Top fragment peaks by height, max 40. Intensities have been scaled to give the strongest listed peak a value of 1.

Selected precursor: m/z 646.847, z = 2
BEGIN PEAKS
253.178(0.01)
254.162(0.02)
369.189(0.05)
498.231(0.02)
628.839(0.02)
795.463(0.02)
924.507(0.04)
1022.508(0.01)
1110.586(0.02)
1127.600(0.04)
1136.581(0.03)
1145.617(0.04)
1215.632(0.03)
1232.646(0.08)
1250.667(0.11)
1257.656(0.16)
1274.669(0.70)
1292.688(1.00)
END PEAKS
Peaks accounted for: [(254.162, "b2"), (369.189, "b3"), (498.231, "b4"), (795.463, "y6"), (924.507, "y7"), (1022.508, "y8-NH3"), (1110.586, "b9-NH3"), (1127.600, "b9"), (1136.581, "y9"), (1292.688, "precursor")]
Proposed sequence: RPDERRFAVF [90%]
Mods: none
Formula: C58H89N19O15
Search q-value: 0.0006
Protein match: DDB1- and CUL4-associated factor 11 (DCAF11, Q8TEB1)
Protein's organism: Homo sapiens
Neutral mass: 1291.679 Da

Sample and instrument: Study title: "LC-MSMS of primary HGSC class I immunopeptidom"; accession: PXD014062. Sample organism: Homo sapiens. Sample conditions: material: ovarian tumor tissue; clinical group: high-grade serous ovarian carcinoma; extract: MHC class I immunoprecipitated peptides (W6/32). The peptides went into the measurement without being digested by a protease. Data acquired on Q Exactive HF.